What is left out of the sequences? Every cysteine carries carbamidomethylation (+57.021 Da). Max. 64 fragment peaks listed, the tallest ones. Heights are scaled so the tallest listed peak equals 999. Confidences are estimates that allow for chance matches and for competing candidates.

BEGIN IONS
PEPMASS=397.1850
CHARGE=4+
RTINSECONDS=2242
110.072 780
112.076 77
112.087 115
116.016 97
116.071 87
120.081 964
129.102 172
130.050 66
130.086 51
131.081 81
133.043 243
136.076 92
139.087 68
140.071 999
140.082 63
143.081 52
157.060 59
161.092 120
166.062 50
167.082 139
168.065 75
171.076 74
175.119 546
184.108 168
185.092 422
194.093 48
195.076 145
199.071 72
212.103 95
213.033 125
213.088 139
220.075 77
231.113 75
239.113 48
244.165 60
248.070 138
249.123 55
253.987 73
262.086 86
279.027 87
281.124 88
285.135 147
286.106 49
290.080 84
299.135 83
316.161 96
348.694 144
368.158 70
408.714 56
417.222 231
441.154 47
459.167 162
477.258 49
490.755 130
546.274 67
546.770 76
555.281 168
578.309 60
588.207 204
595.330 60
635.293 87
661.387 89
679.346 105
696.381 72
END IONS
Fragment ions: 110.07 = immonium H | 112.09 = immonium R-NH3 | 120.08 = immonium F | 133.04 = immonium C(cam) | 136.08 = immonium Y | 175.12 = y(1) | 212.10 = b(2)-H2O | 213.09 = b(2)-NH3 | 220.08 = internal-SC-CO | 239.11 = internal-HT | 248.07 = internal-SC | 262.09 = internal-CE-CO | 285.14 = internal-FH | 290.08 = internal-CE | 299.14 = b(3)-H2O | 348.69 = y(5) 2+ | 408.71 = y(6)-NH3 2+ | 417.22 = y(6) 2+ | 459.17 = b(4)-H2O | 477.26 = y(3)-NH3 | 490.76 = y(7) 2+ | 546.27 = y(8)-H2O 2+ | 546.77 = y(8)-NH3 2+ | 555.28 = y(8) 2+ | 578.31 = y(4)-NH3 | 588.21 = b(5)-H2O | 595.33 = y(4) | 635.29 = y(9) 2+ | 679.35 = y(5)-NH3 | 696.38 = y(5)
Suggested sequence: QTSCEFHTTYRR
ID confidence: near certain
PTMs: only the fixed ones; Matched intensity: 56%; Cleavages seen: 7 of 11; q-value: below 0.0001; From protein: Uncharacterized protein (LtaPh_3300100, A0A640KW45); Neutral mass: 1584.711 Da; Order taken from the database: Q1-S3, T9-R11

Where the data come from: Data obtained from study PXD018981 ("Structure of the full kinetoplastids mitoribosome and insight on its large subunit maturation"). The study's record names Leishmania tarentolae and Trypanosoma cruzi cruzi. Protease used: trypsin. Spectra from Q Exactive, fragmentation method HCD.